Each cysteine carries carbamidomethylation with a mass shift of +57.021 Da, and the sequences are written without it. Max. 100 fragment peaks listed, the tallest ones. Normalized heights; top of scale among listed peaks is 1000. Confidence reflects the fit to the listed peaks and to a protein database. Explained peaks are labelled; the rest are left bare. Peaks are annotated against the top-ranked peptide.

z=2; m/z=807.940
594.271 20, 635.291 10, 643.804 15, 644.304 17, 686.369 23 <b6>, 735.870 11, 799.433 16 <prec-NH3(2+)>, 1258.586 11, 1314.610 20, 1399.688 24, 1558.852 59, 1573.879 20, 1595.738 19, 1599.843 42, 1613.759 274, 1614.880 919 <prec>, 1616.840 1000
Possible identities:
- IKETVDQVEELRR: possible
Measured neutral mass: 1613.865 Da

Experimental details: The sample was prepared from Homo sapiens. The study asks how hypoxia promotes glycolysis beyond HIF-1-driven transcription of glycolytic enzymes. Rate-limiting glycolytic enzymes were immunoprecipitated from Caco-2 intestinal epithelial cells kept in normoxia or hypoxia (1% O2), and their interactomes were analysed by mass spectrometry. Sample details: strain: Caco-2; material: cells. The peptides come from proteins digested with trypsin. The instrument in this experiment was Q Exactive. Peaks come from MaxQuant's processed lists, in which most multiply charged fragments are given as 1+.